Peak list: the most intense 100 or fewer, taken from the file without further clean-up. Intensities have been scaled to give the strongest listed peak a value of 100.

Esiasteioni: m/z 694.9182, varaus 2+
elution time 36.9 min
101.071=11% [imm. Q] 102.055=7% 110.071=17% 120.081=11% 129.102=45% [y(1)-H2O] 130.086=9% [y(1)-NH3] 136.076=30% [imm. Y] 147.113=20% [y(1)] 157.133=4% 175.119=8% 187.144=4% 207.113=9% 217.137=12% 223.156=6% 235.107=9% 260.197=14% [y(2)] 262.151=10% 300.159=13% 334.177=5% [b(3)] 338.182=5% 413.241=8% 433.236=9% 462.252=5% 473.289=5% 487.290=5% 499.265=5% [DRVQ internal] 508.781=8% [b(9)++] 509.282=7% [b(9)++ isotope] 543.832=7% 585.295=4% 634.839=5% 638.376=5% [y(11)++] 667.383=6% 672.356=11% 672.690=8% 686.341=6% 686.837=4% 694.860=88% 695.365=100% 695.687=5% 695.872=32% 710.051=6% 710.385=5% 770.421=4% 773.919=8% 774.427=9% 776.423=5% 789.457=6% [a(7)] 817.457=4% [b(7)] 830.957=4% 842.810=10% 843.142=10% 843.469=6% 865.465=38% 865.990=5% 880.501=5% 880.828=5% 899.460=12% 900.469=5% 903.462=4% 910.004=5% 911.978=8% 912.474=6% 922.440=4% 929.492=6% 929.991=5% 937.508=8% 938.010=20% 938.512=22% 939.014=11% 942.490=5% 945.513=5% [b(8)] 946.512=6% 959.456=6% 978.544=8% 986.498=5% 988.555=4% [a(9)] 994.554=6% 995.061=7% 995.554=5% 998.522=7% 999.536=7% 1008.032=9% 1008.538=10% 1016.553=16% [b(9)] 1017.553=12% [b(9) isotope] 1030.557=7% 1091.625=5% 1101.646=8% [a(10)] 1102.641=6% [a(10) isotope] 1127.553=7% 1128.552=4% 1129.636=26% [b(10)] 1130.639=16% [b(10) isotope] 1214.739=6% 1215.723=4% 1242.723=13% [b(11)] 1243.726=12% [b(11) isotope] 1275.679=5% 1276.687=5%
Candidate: LGYLDRVQALLK (near certain, 99%)
Precursor mass error: +2.2 ppm
Backbone bonds with an ion: 7 of 11
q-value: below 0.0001
Protein's organism: Akkermansia muciniphila
Neutral mass: 1387.822 Da

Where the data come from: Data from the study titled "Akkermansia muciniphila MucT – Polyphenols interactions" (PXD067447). The material is from Akkermansia muciniphila ATCC BAA-835. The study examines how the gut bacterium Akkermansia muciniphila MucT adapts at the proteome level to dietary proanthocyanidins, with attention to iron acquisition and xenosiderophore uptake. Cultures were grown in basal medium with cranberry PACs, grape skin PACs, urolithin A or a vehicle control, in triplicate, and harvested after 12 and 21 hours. Experimental condition: strain: MucT (ATCC BAA-835); material: cells; medium: basal medium; treatment: vehicle control; time: 21 h. Digested with trypsin. The instrument was Orbitrap Exploris 480, and the fragmentation method was HCD.